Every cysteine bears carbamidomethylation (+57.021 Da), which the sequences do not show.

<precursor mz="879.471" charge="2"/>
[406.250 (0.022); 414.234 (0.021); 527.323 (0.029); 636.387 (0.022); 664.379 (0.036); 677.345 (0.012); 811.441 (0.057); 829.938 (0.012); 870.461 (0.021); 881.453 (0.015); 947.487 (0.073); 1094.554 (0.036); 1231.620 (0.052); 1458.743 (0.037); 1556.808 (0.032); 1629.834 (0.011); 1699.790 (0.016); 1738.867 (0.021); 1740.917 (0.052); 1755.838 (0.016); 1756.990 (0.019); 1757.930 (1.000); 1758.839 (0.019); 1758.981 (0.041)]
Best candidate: VTVNIHFPTVEDMKK
Est. probability: 99%
Molecular formula: C79H128N20O23S
Monoisotopic mass: 1756.9182 Da
Backbone bonds with an ion: 7 of 14
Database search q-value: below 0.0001
Neutral mass: 1756.927 Da
Residues whose order the peaks leave open: T2-V3, P8-D12, M13-K15
Ion assignments: y3 (406.250), b4 (414.234), b5 (527.323), a6 (636.387), b6 (664.379), b7 (811.441), y14++ (829.938), parent-H2O++ (870.461), y8 (947.487), y9 (1094.554), y10 (1231.620), y12 (1458.743), parent (1757.930)

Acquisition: Derived from Chryseobacterium nematophagum. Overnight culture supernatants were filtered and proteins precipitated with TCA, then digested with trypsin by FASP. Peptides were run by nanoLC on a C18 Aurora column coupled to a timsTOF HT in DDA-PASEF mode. Conditions of this sample: material: culture supernatant (secreted proteins); genotype: wild type; time: overnight culture; extract: TCA precipitation. The protein sample was treated with trypsin for digestion. MS used: timsTOF HT.